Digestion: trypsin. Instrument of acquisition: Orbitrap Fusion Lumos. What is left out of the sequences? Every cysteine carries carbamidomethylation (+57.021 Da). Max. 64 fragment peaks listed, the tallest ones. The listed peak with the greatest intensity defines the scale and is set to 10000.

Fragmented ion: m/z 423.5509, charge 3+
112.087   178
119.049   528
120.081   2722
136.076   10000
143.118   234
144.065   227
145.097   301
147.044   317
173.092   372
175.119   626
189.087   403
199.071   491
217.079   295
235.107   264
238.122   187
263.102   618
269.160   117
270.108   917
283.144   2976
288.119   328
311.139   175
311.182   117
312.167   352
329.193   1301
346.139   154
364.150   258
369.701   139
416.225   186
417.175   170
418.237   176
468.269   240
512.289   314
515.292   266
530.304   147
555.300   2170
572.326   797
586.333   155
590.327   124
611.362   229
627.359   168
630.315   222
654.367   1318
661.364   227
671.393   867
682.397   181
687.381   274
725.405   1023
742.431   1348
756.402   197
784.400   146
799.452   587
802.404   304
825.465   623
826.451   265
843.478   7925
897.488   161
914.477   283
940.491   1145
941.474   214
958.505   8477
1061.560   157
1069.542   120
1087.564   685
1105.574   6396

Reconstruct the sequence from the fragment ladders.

The precursor ion (m/z 423.5509, charge 3+) has a neutral mass of 1267.631 Da.

y fragments, read from the C-terminus, starting with one water and one proton (19.018):
y1 175.119: +156.101 = R
y3 329.193: +154.074 = a mass that would fit G + P
y5 572.326: +243.133 = a mass that would fit D + K, or R + S
y6 671.393: +99.067 = V
y7 742.431: +71.038 = A
y8 843.478: +101.047 = T
y9 958.505: +115.027 = D
y10 1105.574: +147.069 = F
From the last y ion to the intact peptide (MH+): 163.06 = Y

From these steps alone: YFDTAV<243.133><154.074>R.

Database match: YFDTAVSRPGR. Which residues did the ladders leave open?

243.133: SR, 243.133 by calculation
154.074: PG, 154.074 by calculation
Peptide mass: 1267.631 Da (calculated).

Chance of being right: 0.99
Explained peaks:
- 136.076: imm(Y)
- 958.505: y9
- 843.478: y8
- 1105.574: y10
- 283.144: a2
- 120.081: imm(F)
- 555.300: y5-NH3
- 742.431: y7
- 654.367: y6-NH3
- 329.193: y3
- 940.491: y9-H2O
- 725.405: y7-NH3
- 270.108: internal-DTA-H2O
- 671.393: y6
- 572.326: y5
- 1087.564: y10-H2O
- 175.119: y1
- 825.465: y8-H2O
- 263.102: internal-FD
- 173.092: internal-TA
- 312.167: y3-NH3
- 288.119: internal-DTA
- 145.097: internal-TA-CO
- 826.451: y8-NH3
- 235.107: internal-FD-CO
- 364.150: internal-FDT
- 468.269: y4-NH3
- 941.474: y9-NH3
- 112.087: imm(R-NH3)
- 311.139: b2
- 346.139: internal-FDT-H2O
- 311.182: y3-H2O